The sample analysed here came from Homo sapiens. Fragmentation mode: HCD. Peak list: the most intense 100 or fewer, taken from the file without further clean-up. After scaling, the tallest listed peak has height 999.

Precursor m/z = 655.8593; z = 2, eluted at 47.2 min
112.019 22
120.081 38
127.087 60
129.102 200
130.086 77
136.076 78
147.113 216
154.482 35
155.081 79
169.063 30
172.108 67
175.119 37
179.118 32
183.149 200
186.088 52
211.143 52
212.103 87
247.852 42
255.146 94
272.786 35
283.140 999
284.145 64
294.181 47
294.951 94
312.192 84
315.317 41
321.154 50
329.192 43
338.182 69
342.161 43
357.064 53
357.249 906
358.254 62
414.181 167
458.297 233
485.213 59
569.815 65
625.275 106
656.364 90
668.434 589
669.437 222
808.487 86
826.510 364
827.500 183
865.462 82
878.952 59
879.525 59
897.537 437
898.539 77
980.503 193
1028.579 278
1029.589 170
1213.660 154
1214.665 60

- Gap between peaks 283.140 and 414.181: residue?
  The gap comes to 131.041. The residue that fits is methionine (M), residue mass 131.040.

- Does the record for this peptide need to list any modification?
  The answer is no.

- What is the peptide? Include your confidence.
  PGQMAGTPITPLK
Certainty: 99%

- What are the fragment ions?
  y1 = 147.113, y3 = 357.249, y4 = 458.297, y6 = 668.434, y8 = 826.510, y9 = 897.537, y10 = 1028.579, y12 = 1213.660, b2 = 155.081, b3 = 283.140, b4 = 414.181, b5 = 485.213, y1-18 = 129.102, y1-17 = 130.086, y8-18 = 808.487, y9-18 = 879.525, y11-18^2 = 569.815, b7-18 = 625.275, a2 = 127.087, a3 = 255.146, int PI-28 = 183.149, int GQ = 186.088, int PI = 211.143, int TPI-18 = 294.181, int TPI = 312.192, b3 isotope = 284.145, y3 isotope = 358.254, y6 isotope = 669.437, y9 isotope = 898.539, y10 isotope = 1029.589, y12 isotope = 1214.665

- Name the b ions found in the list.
  b2, b3, b4 and b5.

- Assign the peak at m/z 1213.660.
  The ion observed at m/z 1213.660 is y12. It represents the last 12 residues (GQMAGTPITPLK), charge 1+.